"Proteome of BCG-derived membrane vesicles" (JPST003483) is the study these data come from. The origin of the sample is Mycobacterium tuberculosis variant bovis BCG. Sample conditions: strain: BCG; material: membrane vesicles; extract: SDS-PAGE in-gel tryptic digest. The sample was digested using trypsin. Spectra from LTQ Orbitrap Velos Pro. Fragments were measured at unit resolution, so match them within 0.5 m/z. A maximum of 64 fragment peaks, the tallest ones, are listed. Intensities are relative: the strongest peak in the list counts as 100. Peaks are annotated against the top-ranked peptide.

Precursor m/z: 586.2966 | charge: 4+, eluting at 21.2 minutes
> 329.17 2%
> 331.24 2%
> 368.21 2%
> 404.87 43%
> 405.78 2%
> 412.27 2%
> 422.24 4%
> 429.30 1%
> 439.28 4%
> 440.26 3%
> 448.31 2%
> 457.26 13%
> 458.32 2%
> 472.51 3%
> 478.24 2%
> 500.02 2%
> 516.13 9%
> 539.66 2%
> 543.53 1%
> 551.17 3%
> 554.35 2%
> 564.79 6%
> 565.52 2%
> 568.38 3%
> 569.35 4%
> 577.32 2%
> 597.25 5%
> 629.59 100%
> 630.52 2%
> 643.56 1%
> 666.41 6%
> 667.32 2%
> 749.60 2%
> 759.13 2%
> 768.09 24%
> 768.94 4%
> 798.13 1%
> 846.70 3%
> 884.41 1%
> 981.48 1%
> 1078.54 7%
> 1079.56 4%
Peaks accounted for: 404.87 -> y7^2; 846.70 -> y16^2; 597.25 -> y17^3 +P; 629.59 -> y18^3 +P; 457.26 -> b5; 768.09 -> b16^2; 439.28 -> b5-H2O; 458.32 -> b5 iso1
Sequence: LGSAQPPPPPDAGHPDPGPPERR (0.90)
Monoisotopic mass: 2341.1563 Da